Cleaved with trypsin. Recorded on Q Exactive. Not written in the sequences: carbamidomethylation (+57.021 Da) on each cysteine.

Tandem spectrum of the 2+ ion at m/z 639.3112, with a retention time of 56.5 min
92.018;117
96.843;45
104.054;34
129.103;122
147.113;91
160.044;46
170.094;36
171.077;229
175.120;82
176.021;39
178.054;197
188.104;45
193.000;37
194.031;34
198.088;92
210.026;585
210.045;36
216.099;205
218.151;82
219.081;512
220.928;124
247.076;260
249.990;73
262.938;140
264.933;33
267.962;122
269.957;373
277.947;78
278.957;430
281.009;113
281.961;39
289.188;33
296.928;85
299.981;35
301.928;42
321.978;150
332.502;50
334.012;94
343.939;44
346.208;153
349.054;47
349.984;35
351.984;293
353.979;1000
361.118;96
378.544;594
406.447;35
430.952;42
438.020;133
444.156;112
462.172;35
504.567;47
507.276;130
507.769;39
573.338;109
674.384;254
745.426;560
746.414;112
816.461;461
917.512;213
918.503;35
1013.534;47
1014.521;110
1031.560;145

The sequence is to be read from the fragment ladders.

A precursor at m/z 639.3112 with charge 2+ means a neutral mass of 1276.608 Da.

Take water plus a proton (19.018) as the start and read the y series from the C-terminus:
y1 147.113: +128.095 = K
y2 218.151: +71.038 = A
y3 289.188: +71.037 = A
y4 346.208: +57.020 = G
y6 573.338: +227.130 = a gap that may be A + R, or L/I + N, or Q + V (this step gives no order)
y7 674.384: +101.046 = T
y8 745.426: +71.042 = A
y9 816.461: +71.035 = A
y10 917.512: +101.051 = T
y11 1031.560: +114.048 = N
End of the y ladder to MH+: 246.06 = a gap that may be D + M (this step gives no order)

Reading the b ions from the N-terminus, with a proton (1.007) as the start:
b2 247.076: +246.069 = a gap that may be D + M (this step gives no order)
b3 361.118: +114.042 = N
b4 462.172: +101.054 = T

Together the steps give (246.069 Da)NTAAT(227.130 Da)GAAK, with each open stretch written as its mass.

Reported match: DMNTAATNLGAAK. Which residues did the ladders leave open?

The gap of 246.069 is DM, calculated 246.067.
The gap of 227.130 is NL, calculated 227.127.
Whole peptide: calculated 1276.608 Da, measured 1276.608.

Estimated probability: 99%
Fragment annotation: 745.43 y8, 219.08 a2, 816.46 y9, 247.08 b2, 674.38 y7, 917.51 y10, 346.21 y4, 1031.56 y11, 507.28 y11-18^2, 129.10 y1-18, 444.16 b4-18, 1014.52 y11-17, 573.34 y6, 361.12 b3, 147.11 y1, 218.15 y2, 1013.53 y11-18, 507.77 y11-17^2, 462.17 b4, 104.05 Imm-M, 289.19 y3